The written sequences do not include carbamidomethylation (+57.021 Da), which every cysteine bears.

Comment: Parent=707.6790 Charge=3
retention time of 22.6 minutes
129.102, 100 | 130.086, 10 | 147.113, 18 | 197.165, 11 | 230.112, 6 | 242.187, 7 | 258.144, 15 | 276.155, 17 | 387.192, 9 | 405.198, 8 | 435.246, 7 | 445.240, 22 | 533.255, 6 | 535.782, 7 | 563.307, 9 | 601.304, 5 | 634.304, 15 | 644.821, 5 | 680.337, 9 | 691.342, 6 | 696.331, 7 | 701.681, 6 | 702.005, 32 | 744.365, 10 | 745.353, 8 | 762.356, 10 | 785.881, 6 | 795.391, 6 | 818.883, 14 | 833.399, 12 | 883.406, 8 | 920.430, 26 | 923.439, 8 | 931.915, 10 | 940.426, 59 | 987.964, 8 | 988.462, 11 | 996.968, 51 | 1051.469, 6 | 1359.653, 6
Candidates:
1. KLNELRDNSMSAQTQEEK 99%
Modified residues: none
Elemental formula: C85H145N27O34S
Bond coverage: 14 of 17
From protein: EGF-like domain-containing protein (LOC127374539, A0A8C4H5Z3)
Residues: 161-178
Measured neutral mass: 2120.015 Da
Ions assigned: y1-H2O+ (129.102); y1-NH3+ (130.086); y1+ (147.113); int(QT) (230.112); b2+ (242.187); y2-H2O+ (258.144); y2+ (276.155); y3-H2O+ (387.192); y3+ (405.198); b7++ (435.246); y4+ (533.255); b9++ (535.782); b10++ (601.304); y5+ (634.304); b11++ (644.821); b12++ (680.337); parent-H2O+++ (701.681); parent-NH3+++ (702.005); b13++ (744.365); y6+ (762.356); b14-H2O++ (785.881); y14++ (818.883); y7+ (833.399); y15++ (883.406); y8+ (920.430); b16++ (923.439); y16-NH3++ (931.915); y16++ (940.426); b17++ (987.964); y17-NH3++ (988.462); y17++ (996.968); y9+ (1051.469)

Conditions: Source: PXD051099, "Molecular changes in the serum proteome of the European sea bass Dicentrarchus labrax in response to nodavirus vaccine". Taxonomy: Dicentrarchus labrax. The study characterises the serum proteome of European sea bass by shotgun proteomics and compares serum from fish vaccinated against red-spotted grouper nervous necrosis nodavirus (RGNNV) with serum from unvaccinated fish. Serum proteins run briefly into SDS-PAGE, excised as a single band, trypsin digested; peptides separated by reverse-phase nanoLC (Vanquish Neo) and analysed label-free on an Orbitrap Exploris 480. Conditions of this sample: material: blood serum. Protein digestion was performed with trypsin. Data acquired on Orbitrap Exploris 480.